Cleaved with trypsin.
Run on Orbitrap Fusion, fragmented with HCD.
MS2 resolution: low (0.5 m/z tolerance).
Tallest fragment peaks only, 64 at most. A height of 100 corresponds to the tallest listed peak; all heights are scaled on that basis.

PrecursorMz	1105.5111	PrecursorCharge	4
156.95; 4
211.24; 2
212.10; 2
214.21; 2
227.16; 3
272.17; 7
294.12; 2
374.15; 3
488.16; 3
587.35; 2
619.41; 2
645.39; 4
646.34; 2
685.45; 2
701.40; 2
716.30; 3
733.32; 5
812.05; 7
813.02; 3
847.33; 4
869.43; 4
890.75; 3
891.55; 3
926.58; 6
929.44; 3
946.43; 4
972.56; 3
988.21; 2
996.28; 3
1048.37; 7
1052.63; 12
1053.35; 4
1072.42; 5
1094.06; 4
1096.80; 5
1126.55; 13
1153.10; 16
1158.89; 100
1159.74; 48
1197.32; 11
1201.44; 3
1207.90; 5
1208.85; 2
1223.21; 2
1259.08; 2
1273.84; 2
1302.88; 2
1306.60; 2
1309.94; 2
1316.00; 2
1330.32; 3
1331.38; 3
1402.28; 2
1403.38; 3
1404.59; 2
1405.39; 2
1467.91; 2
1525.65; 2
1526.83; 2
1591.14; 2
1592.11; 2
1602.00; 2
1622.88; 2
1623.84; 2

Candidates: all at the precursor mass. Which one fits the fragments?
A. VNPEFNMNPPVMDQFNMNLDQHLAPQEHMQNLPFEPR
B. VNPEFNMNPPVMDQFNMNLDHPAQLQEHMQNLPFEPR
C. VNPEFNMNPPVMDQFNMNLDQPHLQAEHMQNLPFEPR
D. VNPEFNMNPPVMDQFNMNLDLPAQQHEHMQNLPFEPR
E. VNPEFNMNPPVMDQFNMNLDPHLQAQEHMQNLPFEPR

A, that is, VNPEFNMNPPVMDQFNMNLDQHLAPQEHMQNLPFEPR. The counts of b and y ions that match are 23 for A, 18 for B, 19 for C, 18 for D and 19 for E.

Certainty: firm, 99%
Ions assigned: 1158.89 y29+++, 1126.55 y28+++, 812.05 y13++, 272.17 y2+, 1207.90 y20++, 946.43 b8+, 645.39 y5+, 1330.32 y22++, 929.44 b8-NH3+, 972.56 y16++, 1525.65 y12+, 587.35 b5+, 701.40 b6+, 214.21 b2+, 1622.88 y13+, 1526.83 y12+ isotope, 1623.84 y13+ isotope